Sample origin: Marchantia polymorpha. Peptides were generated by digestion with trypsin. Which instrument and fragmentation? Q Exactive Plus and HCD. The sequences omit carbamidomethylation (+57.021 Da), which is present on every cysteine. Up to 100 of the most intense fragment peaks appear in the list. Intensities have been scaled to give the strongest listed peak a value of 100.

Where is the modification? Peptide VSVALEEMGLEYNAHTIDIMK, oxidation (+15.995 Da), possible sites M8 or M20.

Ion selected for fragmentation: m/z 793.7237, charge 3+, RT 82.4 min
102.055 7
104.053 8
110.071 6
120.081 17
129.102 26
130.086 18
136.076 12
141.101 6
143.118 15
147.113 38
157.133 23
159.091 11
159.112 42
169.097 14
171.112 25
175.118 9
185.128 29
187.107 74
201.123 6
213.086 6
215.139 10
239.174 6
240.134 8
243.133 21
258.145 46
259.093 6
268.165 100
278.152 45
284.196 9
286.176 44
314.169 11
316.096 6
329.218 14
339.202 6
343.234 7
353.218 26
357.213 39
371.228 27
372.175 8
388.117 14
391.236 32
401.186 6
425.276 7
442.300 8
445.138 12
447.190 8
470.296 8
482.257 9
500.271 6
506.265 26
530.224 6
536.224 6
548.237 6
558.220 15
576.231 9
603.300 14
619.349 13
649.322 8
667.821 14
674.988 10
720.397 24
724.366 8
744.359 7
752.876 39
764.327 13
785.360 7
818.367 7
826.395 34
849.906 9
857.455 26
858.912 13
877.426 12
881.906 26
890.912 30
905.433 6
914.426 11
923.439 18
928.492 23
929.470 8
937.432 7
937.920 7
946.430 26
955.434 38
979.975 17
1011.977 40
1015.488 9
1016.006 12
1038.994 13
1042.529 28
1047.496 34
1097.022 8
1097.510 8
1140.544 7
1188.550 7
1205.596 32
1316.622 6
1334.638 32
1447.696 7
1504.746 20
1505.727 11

M8 bears the modification, and the peptide is VSVALEEM(+15.99)GLEYNAHTIDIMK. The modification must be on M8, not on M20, to fit y2 at 278.152, y13++ at 752.876 and y11 at 1334.638.

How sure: almost certain
Assignments: immonium E at 102.06, immonium M at 104.05, immonium H at 110.07, y1-H2O at 129.10, y1-NH3 at 130.09, immonium Y at 136.08, internal VA-CO at 143.12, y1 at 147.11, internal AL-CO at 157.13, a2 at 159.11, b2-H2O at 169.10, internal VA at 171.11, internal AL at 185.13, b2 at 187.11, internal TI at 215.14, internal SVA-H2O at 240.13, internal LE at 243.13, internal SVA at 258.15, internal EE at 259.09, b3-H2O at 268.17, y2 at 278.15, internal VAL at 284.20, b3 at 286.18, internal ALE at 314.17, a4 at 329.22, b4-H2O at 339.20, b4 at 357.21, internal SVAL at 371.23, internal LEE at 372.18, y3 at 391.24, a5 at 442.30, internal EM(+15.99)GL at 447.19, b5 at 470.30, y4 at 506.27, y10++ at 603.30, y5 at 619.35, y11++ at 667.82, y6 at 720.40, y12++ at 724.37, y13-NH3++ at 744.36, y13++ at 752.88, y14++ at 826.40, y7 at 857.46, y15-CH4SO++ at 858.91, y15-H2O++ at 881.91, y15++ at 890.91, b9-H2O at 914.43, y16-CH4SO++ at 923.44, y8 at 928.49, y16-H2O++ at 946.43, y16++ at 955.43, y17-CH4SO++ at 979.98, y17++ at 1011.98, y18-NH3++ at 1038.99, y9 at 1042.53, y18++ at 1047.50, y19++ at 1097.02, y20++ at 1140.54, y10 at 1205.60, y11-H2O at 1316.62, y11 at 1334.64, y13 at 1504.75